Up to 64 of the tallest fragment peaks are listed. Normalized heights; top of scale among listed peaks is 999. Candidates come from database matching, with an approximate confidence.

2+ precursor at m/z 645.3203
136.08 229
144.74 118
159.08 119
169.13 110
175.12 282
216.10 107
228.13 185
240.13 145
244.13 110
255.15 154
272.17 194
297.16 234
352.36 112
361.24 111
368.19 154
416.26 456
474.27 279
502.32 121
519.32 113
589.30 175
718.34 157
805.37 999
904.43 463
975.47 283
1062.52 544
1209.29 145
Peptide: AGVSAVSEDTTPR
Match probability: 99%
Other candidates: -
Elemental formula: C52H88N16O22 | Error: +0.1 ppm | Matched intensity: 71% | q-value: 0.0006 | Residues the ladder does not order: A1-V3
What each peak is:
136.08 229 ?
144.74 118 ?
159.08 119 int(SA)
169.13 110 ?
175.12 282 y1+
216.10 107 ?
228.13 185 b3+
240.13 145 ?
244.13 110 int(GVS)
255.15 154 y2-NH3+
272.17 194 y2+
297.16 234 b4-H2O+
352.36 112 ?
361.24 111 ?
368.19 154 b5-H2O+
416.26 456 ?
474.27 279 y4+
502.32 121 ?
519.32 113 ?
589.30 175 y5+
718.34 157 y6+
805.37 999 y7+
904.43 463 y8+
975.47 283 y9+
1062.52 544 y10+
1209.29 145 ?

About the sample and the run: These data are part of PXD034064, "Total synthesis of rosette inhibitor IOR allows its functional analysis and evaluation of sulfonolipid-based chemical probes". Proteolysis: trypsin.